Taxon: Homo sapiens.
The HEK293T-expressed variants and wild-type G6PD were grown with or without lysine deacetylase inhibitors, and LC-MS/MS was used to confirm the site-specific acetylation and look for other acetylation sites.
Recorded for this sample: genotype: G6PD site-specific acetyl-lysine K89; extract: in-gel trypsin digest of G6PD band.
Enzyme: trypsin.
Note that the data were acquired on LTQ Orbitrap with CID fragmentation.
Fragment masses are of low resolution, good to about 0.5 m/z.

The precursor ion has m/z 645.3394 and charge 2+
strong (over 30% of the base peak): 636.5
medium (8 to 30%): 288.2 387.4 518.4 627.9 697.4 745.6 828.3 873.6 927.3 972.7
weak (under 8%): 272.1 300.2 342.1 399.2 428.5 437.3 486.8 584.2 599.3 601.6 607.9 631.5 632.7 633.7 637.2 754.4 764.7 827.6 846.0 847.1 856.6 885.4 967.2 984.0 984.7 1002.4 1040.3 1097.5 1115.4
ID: E[+57.0215]MVQNLMVLR
Match probability: 0.40
Other possibilities: EM[+57.0215]VQNLMVLR, probability 0.30
Ions assigned, assuming the first: 288.2 is y2 | 387.4 is y3 | 518.4 is y4 | 631.5 is y5 | 745.6 is y6 | 873.6 is y7 | 437.3 is y7++ | 972.7 is y8 | 486.8 is y8++ | 1002.4 is b8 | 856.6 is y7-NH3 | 300.2 is b2-H2O | 399.2 is b3-H2O | 754.4 is b6-H2O | 885.4 is b7-H2O | 984.7 is b8-H2O | 636.5 is precursor-H2O++ | 632.7 is y5 isotope